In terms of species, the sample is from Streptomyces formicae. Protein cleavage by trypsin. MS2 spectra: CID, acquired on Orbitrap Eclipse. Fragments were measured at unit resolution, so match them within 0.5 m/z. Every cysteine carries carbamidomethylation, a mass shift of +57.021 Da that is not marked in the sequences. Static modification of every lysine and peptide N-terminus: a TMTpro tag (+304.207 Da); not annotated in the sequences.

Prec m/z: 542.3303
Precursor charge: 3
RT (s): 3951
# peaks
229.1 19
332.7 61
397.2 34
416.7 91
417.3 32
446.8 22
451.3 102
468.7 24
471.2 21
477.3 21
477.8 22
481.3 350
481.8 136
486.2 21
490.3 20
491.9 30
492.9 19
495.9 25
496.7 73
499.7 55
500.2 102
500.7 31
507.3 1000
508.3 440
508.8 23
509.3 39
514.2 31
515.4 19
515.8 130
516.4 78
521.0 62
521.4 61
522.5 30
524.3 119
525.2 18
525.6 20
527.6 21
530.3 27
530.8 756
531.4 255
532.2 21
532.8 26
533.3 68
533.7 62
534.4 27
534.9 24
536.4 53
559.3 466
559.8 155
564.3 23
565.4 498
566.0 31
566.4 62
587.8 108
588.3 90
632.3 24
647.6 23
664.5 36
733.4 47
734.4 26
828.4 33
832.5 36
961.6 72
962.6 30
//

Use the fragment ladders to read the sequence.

Precursor m/z 542.3303, charge 3+, neutral mass 1623.969 Da.

y-ion series, C-terminus onward, starting at 19.018 (water plus a proton):
y1 451.3: +432.3 = K(+304.21)
y 565.4: +114.1 = tentatively N, or G + G
y 664.5: +99.1 = V
Subtracting the last y ion from MH+: 960.5 = a gap, not read here

b ladder, starting at 1.007 for a proton, read from the N-terminus:
b 733.4: +732.4 = a gap, not read here
b 832.5: +99.1 = V
b 961.6: +129.1 = E

Reading, N- to C-terminus: <732.4>VEV<114.1>K (unresolved stretches are given as masses).

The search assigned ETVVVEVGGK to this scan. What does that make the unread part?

732.4 Da is [TMTpro]-ETVV, whose residues add up to 732.434.
114.1 Da is GG, whose residues add up to 114.043.
Its calculated mass is 1623.969 Da, and the precursor gives 1623.969.

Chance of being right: 0.99
Fragment assignments:
ion	m/z
b5++	416.7
y6++	446.8
y1+	451.3
b6++	481.3
a2+	507.3
b7++	530.8
b8++	559.3
y3+	565.4
b9++	588.3
y4+	664.5
b4+	733.4
b4+ isotope	734.4
b5+	832.5
b6+	961.6
b6+ isotope	962.6